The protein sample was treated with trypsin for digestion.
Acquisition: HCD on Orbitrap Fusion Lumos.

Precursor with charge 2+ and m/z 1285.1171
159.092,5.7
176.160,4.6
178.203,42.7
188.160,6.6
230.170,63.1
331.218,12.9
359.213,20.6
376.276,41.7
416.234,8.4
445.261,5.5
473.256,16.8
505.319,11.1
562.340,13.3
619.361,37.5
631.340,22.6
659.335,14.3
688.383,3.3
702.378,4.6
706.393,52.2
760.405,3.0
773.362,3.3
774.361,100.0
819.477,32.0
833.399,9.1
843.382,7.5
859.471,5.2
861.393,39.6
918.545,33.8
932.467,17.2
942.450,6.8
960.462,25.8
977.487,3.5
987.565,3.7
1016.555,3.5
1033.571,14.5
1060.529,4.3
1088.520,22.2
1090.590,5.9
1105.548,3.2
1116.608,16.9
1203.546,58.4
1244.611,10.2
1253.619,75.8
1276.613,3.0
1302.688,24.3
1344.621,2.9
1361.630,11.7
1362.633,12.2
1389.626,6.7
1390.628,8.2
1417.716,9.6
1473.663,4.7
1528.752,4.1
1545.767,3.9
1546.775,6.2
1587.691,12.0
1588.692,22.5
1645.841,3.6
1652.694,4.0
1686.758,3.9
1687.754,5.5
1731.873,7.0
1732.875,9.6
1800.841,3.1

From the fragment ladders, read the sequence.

Neutral mass 2568.220 Da (precursor m/z 1285.1171, 2+).

For the y series, read from the C-terminus and start from water plus a proton (19.018):
y1 376.276: +357.258 = K(+229.16)
y2 505.319: +129.043 = E
y3 562.340: +57.021 = G
y4 619.361: +57.021 = G
y5 706.393: +87.032 = S
y6 819.477: +113.084 = L/I
y7 918.545: +99.068 = V
y8 1033.571: +115.026 = D
Spacing between the final y ion and MH+: 1535.66 = residues not identified by this step

Beginning at a proton (1.007), read the b ions from the N-terminus:
b1 359.213: +358.206 = E with the terminal +229.16
b2 416.234: +57.021 = G
b3 473.256: +57.022 = G
b4 659.335: +186.079 = W
b5 774.361: +115.026 = D
b6 861.393: +87.032 = S
b7 960.462: +99.069 = V
b8 1088.520: +128.058 = Q
b9 1203.546: +115.026 = D
b10 1389.626: +186.080 = W

Across the two ladders, b 1389.626 to the complement of y 1033.571: 147.04 = M(+15.99)

The peptide matched here is [+229.1629]-EGGWDSVQDWM[+15.9949]DVLSGGEK[+229.1629]; its mass is calculated as 2568.221 Da. The mass differences alone cannot distinguish L from I.

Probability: 99%
Annotated peaks: 159.092 Imm-W, 230.170 intact tag, 331.218 a1, 359.213 b1, 376.276 y1, 416.234 b2, 445.261 a3, 473.256 b3, 505.319 y2, 562.340 y3, 619.361 y4, 631.340 a4, 659.335 b4, 688.383 y5-H2O, 706.393 y5, 774.361 b5, 819.477 y6, 833.399 a6, 843.382 b6-H2O, 861.393 b6, 918.545 y7, 932.467 a7, 942.450 b7-H2O, 960.462 b7, 1016.555 y8-NH3, 1033.571 y8, 1060.529 a8, 1088.520 b8, 1116.608 y9-CH4SO, 1203.546 b9, 1276.613 precursor-NH3++, 1302.688 y10-CH4SO, 1361.630 a10, 1362.633 a10 M+1, 1389.626 b10, 1390.628 b10 M+1, 1417.716 y11-CH4SO, 1545.767 y12-CH4SO, 1546.775 y12-CH4SO M+1, 1587.691 b12-CH4SO, 1588.692 b12-CH4SO M+1, 1686.758 b13-CH4SO, 1687.754 b13-CH4SO M+1, 1731.873 y14-CH4SO, 1732.875 y14-CH4SO M+1